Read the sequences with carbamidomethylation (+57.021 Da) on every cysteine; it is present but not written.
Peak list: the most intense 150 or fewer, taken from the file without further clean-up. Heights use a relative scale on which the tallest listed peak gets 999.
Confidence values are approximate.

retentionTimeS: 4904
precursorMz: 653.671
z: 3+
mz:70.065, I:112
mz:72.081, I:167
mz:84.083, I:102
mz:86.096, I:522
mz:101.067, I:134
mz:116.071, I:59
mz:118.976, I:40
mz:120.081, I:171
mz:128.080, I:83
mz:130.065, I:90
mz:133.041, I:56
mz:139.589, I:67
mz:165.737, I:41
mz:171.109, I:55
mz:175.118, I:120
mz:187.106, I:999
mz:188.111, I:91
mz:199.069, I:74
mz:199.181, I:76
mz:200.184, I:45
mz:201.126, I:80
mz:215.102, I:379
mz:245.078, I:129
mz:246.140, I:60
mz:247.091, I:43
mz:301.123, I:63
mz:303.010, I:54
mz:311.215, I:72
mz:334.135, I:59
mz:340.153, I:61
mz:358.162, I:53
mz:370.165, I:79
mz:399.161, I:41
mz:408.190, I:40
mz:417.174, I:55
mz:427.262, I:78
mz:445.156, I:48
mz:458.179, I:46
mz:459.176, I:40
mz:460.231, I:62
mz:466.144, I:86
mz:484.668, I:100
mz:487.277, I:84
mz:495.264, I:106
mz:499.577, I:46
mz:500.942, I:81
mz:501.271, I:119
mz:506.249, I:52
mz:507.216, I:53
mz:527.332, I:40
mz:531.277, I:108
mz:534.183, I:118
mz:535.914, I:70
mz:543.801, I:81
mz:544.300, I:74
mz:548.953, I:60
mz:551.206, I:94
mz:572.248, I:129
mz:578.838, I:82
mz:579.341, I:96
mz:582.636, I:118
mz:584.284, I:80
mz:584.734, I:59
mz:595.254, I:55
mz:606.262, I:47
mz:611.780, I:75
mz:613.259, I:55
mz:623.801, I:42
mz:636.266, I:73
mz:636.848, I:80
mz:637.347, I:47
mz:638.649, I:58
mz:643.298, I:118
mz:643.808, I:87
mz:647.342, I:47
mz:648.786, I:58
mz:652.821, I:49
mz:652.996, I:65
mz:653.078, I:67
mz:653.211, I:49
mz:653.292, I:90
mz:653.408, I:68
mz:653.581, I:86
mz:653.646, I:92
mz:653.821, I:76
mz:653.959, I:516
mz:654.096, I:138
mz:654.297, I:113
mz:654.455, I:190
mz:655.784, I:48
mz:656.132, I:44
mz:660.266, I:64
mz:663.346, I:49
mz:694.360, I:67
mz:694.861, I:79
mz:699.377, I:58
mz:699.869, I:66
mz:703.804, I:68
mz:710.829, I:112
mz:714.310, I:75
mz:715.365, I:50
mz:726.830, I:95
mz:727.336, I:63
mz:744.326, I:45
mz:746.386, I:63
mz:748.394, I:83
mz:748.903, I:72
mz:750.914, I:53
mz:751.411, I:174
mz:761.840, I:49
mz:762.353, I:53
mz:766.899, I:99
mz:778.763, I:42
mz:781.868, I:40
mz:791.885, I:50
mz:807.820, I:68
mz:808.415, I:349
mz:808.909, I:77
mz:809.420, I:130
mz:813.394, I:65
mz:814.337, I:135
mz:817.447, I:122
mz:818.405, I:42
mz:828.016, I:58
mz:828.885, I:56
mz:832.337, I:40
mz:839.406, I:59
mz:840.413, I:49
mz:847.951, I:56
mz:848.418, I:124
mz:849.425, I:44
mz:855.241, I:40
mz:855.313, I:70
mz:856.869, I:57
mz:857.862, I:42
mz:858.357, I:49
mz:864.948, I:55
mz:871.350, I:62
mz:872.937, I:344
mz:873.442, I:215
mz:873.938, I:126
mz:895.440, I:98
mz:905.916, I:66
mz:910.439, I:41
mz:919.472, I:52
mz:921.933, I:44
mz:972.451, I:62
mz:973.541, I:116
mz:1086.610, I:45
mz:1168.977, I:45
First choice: DVEDIDDAIGVAVSEAGKR
Probability correct: 0.90
Matched intensity: 30%
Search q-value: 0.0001
Source protein: UPF0212 protein HFX_1622 (HFX_1622, I3R518)
Residues: 16-34
Fragment assignments:
- immonium V, 72.081
- immonium L/I, 86.096
- y1, 175.118
- a2, 187.106
- a2 M+1, 188.111
- b2, 215.102
- int EDI, 358.162
- y10^2, 487.277
- b5, 572.248
- y13^2, 636.848
- y13^2 M+1, 637.347
- y6, 647.342
- y14^2, 694.360
- y14^2 M+1, 694.861
- y16^2, 808.415
- y16^2 M+1, 808.909
- y8, 817.447
- y17^2, 872.937
- y17^2 M+1, 873.442
- y17^2 M+2, 873.938
- y10, 973.541

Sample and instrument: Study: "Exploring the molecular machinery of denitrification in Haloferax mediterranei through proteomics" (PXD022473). Sample species: Haloferax mediterranei ATCC 33500. The study characterises the membrane proteome of the haloarchaeon Haloferax mediterranei grown anaerobically with nitrate (denitrifying conditions). Membranes were solubilised with Triton X-100 into micelles, which were enriched for denitrification enzymes by two anion-exchange chromatography steps, and the crude extract and eluates were analysed by LC-MS/MS. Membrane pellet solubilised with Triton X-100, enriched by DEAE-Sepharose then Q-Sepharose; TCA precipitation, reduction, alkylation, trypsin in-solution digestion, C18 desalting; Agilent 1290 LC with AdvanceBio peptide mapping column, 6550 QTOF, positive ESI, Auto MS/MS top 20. Experimental condition: strain: R-4 (ATCC 33500); material: membrane fraction (detergent micelles); genotype: wild type; treatment: anaerobic with 50 mM nitrate (denitrifying); time: 6 days anaerobic incubation; medium: 20% salt water with 0.5% yeast extract; extract: Triton X-100 solubilised membrane proteins; method: reversed-phase peptide LC, positive ESI QTOF, Auto MS/MS. Protease used: trypsin. MS/MS fragmentation: CID.